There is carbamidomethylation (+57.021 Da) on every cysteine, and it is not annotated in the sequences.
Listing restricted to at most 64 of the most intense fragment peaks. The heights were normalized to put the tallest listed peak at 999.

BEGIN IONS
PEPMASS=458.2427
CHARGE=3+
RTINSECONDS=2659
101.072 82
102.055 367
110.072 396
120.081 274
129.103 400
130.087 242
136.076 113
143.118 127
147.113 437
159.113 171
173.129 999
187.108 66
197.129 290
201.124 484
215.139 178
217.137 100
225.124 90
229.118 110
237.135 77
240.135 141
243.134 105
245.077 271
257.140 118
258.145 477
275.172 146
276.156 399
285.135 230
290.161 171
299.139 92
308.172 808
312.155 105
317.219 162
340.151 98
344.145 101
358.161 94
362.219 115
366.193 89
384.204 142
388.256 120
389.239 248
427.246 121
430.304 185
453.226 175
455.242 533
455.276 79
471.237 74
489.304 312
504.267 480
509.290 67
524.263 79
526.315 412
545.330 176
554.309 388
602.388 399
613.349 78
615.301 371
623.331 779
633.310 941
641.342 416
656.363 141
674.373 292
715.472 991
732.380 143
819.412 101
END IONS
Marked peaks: 147.113 [y1], 276.156 [y2], 389.239 [y3], 504.267 [y4], 633.310 [y5], 732.380 [y6], 819.412 [y7], 308.172 [b3], 455.242 [b4], 554.309 [b5], 641.342 [b6], 129.103 [y1-H2O], 130.087 [y1-NH3], 258.145 [y2-H2O], 615.301 [y5-H2O], 290.161 [b3-H2O], 623.331 [b6-H2O], 143.118 [a2], 427.246 [a4], 526.315 [a5], 613.349 [a6], 159.113 [int VS-CO], 187.108 [int VS], 215.139 [int IE-CO], 225.124 [int IE-H2O], 229.118 [int VE], 237.135 [int VH], 243.134 [int IE], 245.077 [int ED], 257.140 [int HF-CO], 285.135 [int HF], 340.151 [int EDI-H2O], 344.145 [int VED], 358.161 [int EDI], 384.204 [int VHF], 471.237 [int HFVS], 102.055 [Imm-E], 110.072 [Imm-H], 120.081 [Imm-F]
Ranked matches:
* AVHFVSVEDIEK: 0.99
PTMs: none
Elemental formula: C62H97N15O20
Monoisotopic mass: 1371.7034 Da
Precursor mass error: +2.1 ppm
Cleavages seen: 9 of 11
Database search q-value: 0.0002
Protein match: Class B acid phosphatase (aphA, A0A0B7GUH3)
Residues the ladder does not order: A1-H3
Probably co-isolated: TVILTLGAK, charge 2, m/z 458.30; its peaks: 201.124 [b2], 275.172 [y3], 388.256 [y4], 489.304 [y5], 602.388 [y6], 715.472 [y7]

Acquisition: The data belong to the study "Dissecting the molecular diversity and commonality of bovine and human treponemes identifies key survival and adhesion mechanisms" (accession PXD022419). Recorded for this sample: organism: Treponema phagedenis; material: cell pellet. Peptides were produced with trypsin as the protease. Instrument: Q Exactive.